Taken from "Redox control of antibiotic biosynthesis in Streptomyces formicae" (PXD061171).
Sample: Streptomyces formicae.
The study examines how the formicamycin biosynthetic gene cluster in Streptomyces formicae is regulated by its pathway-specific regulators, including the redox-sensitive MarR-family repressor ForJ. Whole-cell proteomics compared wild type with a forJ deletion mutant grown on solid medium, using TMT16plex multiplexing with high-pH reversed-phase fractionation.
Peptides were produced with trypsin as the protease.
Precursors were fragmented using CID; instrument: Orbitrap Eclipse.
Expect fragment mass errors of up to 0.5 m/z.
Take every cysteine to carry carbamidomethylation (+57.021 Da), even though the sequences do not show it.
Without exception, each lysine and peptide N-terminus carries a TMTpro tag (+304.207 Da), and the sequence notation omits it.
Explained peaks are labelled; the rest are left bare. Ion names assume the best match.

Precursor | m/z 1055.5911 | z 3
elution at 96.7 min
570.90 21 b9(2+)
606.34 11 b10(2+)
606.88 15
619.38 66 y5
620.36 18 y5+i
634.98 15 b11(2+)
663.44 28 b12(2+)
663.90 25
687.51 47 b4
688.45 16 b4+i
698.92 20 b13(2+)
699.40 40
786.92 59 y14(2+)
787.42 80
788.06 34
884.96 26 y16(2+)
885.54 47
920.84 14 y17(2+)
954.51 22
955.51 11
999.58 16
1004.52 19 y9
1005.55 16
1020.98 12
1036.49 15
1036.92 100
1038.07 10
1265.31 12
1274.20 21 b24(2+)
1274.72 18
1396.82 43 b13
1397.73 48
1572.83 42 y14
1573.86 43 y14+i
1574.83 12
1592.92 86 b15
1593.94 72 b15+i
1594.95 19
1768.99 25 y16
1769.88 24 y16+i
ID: IVAVPVEAGAGGAPVPPQFVNTGLPEFAR (low)
Observed mass: 3163.751 Da